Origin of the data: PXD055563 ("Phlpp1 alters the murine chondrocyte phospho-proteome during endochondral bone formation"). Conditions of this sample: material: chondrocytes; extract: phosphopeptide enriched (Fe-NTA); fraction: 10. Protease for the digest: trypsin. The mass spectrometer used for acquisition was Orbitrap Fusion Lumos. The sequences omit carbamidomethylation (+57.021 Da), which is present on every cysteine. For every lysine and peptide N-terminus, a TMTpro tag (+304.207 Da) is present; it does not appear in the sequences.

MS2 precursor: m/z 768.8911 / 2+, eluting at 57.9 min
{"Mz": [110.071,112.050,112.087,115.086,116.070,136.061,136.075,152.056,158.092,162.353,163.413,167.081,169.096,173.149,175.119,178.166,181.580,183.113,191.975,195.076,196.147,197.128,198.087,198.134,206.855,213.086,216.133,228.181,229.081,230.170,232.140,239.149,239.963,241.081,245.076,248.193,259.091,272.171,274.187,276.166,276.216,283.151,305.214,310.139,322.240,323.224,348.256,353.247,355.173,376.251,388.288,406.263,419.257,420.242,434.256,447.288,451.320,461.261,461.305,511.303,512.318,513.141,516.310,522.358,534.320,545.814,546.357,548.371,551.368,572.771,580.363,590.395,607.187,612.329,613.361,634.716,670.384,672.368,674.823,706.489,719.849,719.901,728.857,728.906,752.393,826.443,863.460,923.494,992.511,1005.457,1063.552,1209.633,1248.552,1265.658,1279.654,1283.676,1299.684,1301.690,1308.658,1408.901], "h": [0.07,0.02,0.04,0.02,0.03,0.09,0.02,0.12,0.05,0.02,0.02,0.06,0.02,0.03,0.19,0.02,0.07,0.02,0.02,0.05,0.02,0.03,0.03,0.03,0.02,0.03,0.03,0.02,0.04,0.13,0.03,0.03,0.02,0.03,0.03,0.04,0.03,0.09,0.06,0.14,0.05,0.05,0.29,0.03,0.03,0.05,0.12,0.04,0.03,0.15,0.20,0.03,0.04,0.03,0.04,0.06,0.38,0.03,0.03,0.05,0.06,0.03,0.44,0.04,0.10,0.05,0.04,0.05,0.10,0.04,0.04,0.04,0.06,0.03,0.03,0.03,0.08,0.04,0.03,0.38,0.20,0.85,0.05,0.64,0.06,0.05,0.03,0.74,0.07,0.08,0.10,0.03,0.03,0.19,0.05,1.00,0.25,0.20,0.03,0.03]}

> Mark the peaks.
175.12 [y1]; 276.17 [y2]; 672.37 [y6]; 826.44 [y8]; 923.49 [y9]; 376.25 [b1]; 447.29 [b2]; 158.09 [y1-17]; 752.39 [y7-17]; 992.51 [y10-98]; 1063.55 [y11-98]; 516.31 [b3-98]; 613.36 [b4-98]; 670.38 [b5-98]; 348.26 [a1]; 719.90 [parent-98^2]; 112.09 [R-17 immonium]; 305.21 [tag ion]

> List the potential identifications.
#1 AAS(ph)PGPPGLETR, very high

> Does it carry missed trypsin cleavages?
None.

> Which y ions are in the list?
y1, y2, y6, y8 and y9.